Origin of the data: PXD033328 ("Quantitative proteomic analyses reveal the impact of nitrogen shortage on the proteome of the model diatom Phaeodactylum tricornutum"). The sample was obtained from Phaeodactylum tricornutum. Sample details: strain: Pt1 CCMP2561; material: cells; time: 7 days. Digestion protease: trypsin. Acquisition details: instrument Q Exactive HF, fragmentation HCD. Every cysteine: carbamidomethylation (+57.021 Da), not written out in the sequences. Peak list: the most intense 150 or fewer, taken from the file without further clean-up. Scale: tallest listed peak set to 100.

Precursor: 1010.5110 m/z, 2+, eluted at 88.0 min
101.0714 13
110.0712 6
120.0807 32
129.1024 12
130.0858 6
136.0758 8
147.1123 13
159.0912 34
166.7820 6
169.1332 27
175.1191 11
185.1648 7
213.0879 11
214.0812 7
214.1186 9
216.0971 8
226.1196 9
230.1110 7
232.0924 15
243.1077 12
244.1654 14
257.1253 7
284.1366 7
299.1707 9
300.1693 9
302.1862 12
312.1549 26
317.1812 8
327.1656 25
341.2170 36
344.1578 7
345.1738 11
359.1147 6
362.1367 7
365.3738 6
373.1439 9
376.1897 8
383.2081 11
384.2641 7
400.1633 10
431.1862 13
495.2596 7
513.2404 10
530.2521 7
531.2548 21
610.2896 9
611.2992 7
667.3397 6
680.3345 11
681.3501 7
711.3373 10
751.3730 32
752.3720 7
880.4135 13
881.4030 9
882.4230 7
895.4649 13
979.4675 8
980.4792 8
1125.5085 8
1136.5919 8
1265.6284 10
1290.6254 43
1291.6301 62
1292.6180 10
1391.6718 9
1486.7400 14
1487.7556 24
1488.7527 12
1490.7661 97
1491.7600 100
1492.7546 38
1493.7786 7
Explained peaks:
175.1191	y1
376.1897	y4
610.2896	y6
711.3373	y7
895.4649	y9
1136.5919	y11
1265.6284	y12
1490.7661	y14
431.1862	b4
530.2521	b5
513.2404	b5-NH3
979.4675	b9-H2O
980.4792	b9-NH3
1291.6301	b12-H2O
667.3397	PQELQA internal
101.0714	Imm-Q
120.0807	Imm-F
1491.7600	y14 iso1
1492.7546	y14 iso2
Match: TSQNVPQELQALTSFSGGR, probability 99%
Modifications: none
Chemical formula: C85H138N26O31
Calculated monoisotopic mass: 2019.0021 Da
Explained intensity: 41%
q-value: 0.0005
Protein: RNA helicase (PHATRDRAFT_17862, B7FQS8)
Observed mass: 2019.007 Da